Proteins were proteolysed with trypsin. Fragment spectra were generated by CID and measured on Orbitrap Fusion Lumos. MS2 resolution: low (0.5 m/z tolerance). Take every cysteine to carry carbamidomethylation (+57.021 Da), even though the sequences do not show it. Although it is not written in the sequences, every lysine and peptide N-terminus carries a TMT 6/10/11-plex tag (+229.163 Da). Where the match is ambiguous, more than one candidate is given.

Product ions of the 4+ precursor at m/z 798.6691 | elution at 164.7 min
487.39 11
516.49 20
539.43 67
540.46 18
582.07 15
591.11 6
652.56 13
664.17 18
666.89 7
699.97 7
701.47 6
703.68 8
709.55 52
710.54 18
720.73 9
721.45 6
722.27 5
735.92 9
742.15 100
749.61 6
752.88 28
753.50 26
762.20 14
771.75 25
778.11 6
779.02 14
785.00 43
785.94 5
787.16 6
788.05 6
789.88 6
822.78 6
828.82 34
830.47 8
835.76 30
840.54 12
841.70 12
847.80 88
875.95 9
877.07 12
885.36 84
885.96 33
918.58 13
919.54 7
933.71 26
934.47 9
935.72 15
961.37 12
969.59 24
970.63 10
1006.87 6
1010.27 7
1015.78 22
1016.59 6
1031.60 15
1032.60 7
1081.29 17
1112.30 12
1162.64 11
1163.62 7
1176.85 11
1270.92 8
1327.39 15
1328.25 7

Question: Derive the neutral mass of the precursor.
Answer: That works out to 3190.647 Da: (m/z − 1.00728) × 4.

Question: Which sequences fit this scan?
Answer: IDMESLLMCTVDDLKEMGIPLGPR (99%)

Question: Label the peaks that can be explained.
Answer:
y5: 539.43
y6 +I: 652.56
y7 +G: 709.55
y8 +M: 840.54
y9 +E: 969.59
y10(2+) +K: 664.17
y11(2+) +L: 720.73
y12(2+) +D: 778.11
y13(2+) +D: 835.76
y14(2+) +V: 885.36
y15(2+) +T: 935.72
y16(2+) +C: 1015.78
y17(2+) +M: 1081.29
y17(3+): 721.45
b6: 918.58
b7 +L: 1031.60
b8 +M: 1162.64
b13(2+): 877.07
b14(2+) +L: 933.71
b15(2+) +K: 1112.30
b16(2+) +E: 1176.85
b18(2+) +MG: 1270.92
b19(2+) +I: 1327.39
y5 M+1: 540.46
y7 M+1: 710.54
b6 M+1: 919.54
y9 M+1: 970.63
b7 M+1: 1032.60
b8 M+1: 1163.62